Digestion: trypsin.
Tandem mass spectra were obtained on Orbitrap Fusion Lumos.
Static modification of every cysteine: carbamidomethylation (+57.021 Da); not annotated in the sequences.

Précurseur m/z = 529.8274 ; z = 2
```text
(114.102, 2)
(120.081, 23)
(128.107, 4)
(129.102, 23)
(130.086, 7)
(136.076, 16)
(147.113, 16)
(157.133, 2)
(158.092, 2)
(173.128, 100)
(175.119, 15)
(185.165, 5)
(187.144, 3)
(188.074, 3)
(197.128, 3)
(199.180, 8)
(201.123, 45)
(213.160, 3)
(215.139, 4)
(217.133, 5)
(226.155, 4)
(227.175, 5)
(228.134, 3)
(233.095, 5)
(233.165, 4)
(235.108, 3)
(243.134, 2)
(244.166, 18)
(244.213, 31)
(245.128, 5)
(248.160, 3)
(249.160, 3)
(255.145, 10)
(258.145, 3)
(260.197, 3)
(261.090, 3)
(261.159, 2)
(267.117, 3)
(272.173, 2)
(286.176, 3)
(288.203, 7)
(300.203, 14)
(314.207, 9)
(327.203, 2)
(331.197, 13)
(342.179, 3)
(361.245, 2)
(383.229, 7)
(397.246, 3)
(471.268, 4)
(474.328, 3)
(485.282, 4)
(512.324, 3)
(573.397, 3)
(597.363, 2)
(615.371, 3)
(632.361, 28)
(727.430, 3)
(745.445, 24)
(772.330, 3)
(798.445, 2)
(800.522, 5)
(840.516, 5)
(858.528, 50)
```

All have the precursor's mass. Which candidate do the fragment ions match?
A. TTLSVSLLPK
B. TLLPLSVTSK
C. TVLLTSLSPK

Option C, TVLLTSLSPK. Matched b and y ions: 2 for A, 2 for B and 9 for C.

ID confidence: 99%
Labelled peaks: y1-H2O 129.102; y1-NH3 130.086; y1 147.113; a2 173.128; int VL-CO 185.165; int LT-CO 187.144; int LT-H2O 197.128; int LL-CO 199.180; b2 201.123; int VL 213.160; int LT 215.139; y2-H2O 226.155; int LL 227.175; y2 244.166; b3 314.207; y3 331.197; b6-H2O 597.363; b6 615.371; y6 632.361; y7-H2O 727.430; y7 745.445; y8-H2O 840.516; y8 858.528